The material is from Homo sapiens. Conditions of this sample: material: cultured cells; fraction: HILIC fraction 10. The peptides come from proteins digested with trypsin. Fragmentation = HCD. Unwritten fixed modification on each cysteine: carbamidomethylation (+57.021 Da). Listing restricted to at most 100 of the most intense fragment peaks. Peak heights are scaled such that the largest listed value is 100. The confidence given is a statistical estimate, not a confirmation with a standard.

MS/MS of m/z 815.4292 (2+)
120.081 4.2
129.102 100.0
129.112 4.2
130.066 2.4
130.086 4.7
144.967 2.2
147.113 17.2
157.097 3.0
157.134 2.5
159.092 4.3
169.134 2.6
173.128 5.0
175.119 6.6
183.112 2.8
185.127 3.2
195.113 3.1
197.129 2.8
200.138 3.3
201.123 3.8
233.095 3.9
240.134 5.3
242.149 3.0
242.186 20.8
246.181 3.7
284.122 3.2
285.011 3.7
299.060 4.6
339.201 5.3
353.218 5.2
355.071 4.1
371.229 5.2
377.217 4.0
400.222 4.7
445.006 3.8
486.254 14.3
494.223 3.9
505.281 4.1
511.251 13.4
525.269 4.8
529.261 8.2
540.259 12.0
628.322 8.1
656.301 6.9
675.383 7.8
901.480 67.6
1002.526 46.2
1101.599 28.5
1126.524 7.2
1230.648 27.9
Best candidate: [Carbamyl]-DLKEVTPEGLQMVK [99%]
Theoretical neutral mass: 1628.8444 Da; Taxon: Homo sapiens; Residues the ladder does not order: D1-K3, P7-E8, G9-L10
Labelled peaks:
ion	m/z
y1	147.113
y2	246.181
y3	377.217
y4	505.281
y6	675.383
y8	901.480
y9	1002.526
y10	1101.599
y11	1230.648
b3	400.222
b4	529.261
b5	628.322
y1-18	129.102
y1-17	130.086
b4-18	511.251
VT-28 internal	173.128
VT-18 internal	183.112
VT internal	201.123
LQ internal	242.149
LK internal	242.186
PEG internal	284.122
LKE-18 internal	353.218
LKE internal	371.229
PEGLQ internal	525.269